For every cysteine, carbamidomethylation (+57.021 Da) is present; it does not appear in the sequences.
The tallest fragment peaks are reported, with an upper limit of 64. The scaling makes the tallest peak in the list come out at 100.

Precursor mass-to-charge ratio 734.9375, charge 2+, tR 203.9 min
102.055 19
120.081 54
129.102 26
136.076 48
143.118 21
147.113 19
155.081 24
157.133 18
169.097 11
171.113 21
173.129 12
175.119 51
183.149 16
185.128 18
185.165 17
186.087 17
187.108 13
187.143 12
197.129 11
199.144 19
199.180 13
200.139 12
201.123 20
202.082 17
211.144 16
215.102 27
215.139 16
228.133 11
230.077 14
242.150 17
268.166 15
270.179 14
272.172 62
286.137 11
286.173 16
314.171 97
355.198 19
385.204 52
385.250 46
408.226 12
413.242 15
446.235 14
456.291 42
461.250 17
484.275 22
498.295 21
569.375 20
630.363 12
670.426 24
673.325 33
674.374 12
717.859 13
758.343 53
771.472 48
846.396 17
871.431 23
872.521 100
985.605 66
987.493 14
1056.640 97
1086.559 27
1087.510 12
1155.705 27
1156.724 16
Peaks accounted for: 175.119: y1 | 272.172: y2 | 385.250: y3 | 456.291: y4 | 569.375: y5 | 670.426: y6 | 771.472: y7 | 872.521: y8 | 985.605: y9 | 1056.640: y10 | 1155.705: y11 | 215.102: b2 | 314.171: b3 | 413.242: b4 | 484.275: b5 | 187.108: a2 | 286.173: a3 | 143.118: internal VA-28 | 157.133: internal AL-28 | 171.113: internal VA | 183.149: internal LP-28 | 185.128: internal AL | 187.143: internal LT-28 | 197.129: internal LT-18 | 199.144: internal VV | 211.144: internal LP | 215.139: internal LT | 270.179: internal VVA
Candidate: VDVVALTTTLALPR (high, 99%)
Elemental formula: C66H117N17O20
Matched intensity: 56%
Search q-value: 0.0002
Precursor neutral mass: 1467.860 Da

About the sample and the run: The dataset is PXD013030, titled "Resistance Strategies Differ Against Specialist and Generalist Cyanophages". Sample details: organism: Synechococcus; treatment: uninfected. Digestion protease: trypsin. Fragmentation was carried out by HCD, with Q Exactive as the instrument.